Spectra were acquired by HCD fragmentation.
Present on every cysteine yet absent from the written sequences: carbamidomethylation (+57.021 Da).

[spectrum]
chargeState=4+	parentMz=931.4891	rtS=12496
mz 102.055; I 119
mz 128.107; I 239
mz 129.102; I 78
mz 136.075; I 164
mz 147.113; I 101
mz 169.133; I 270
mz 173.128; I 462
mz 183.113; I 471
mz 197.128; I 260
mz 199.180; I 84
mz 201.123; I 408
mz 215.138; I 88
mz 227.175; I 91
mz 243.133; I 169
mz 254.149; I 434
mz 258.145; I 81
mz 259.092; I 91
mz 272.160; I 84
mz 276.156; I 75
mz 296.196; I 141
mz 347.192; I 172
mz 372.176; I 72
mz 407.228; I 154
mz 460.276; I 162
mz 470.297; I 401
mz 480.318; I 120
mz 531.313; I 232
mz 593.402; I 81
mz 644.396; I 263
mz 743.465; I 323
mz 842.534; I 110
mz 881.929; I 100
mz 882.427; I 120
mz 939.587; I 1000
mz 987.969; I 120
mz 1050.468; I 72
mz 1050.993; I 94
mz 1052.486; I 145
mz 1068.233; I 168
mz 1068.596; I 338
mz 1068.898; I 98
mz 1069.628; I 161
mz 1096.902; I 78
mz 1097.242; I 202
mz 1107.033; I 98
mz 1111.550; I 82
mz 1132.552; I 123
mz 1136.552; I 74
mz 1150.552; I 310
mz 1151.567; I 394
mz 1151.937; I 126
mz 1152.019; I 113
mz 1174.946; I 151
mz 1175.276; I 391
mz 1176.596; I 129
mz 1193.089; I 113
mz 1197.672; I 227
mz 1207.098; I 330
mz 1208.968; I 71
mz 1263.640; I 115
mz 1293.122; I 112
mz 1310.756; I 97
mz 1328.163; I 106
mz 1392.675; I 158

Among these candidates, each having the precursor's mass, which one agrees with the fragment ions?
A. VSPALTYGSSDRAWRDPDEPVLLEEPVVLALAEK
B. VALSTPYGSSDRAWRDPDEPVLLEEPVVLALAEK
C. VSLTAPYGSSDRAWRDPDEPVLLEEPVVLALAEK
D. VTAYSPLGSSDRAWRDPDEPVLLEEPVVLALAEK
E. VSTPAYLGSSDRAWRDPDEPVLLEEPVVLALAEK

D: VTAYSPLGSSDRAWRDPDEPVLLEEPVVLALAEK. Ion types: b and y; matched: 20 for A, 20 for B, 20 for C, 24 for D and 20 for E.

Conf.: 99%
Identified fragments:
147.113,y1
276.156,y2
347.192,y3
460.276,y4
531.313,y5
644.396,y6
743.465,y7
842.534,y8
939.587,y9
470.297,y9++
1197.672,y11
1310.756,y12
1096.902,y30+++
1174.946,y32+++
201.123,b2
272.160,b3
881.929,b16++
987.969,b18++
1052.486,b19++
1150.552,b21++
1207.098,b22++
1263.640,b23++
1328.163,b24++
1392.675,b25++
129.102,y1-H2O
258.145,y2-H2O
183.113,b2-H2O
254.149,b3-H2O
173.128,a2
169.133,int(PV-CO)
197.128,int(PV)
199.180,int(LL-CO)
215.138,int(LE-CO)
227.175,int(LL)
243.133,int(LE)
259.092,int(EE)
296.196,int(PVV)
372.176,int(LEE)
480.318,int(PVVLA)
593.402,int(PVVLAL)
102.055,E immonium
136.075,Y immonium
882.427,b16++ iso1
1097.242,y30+++ iso1
1175.276,y32+++ iso1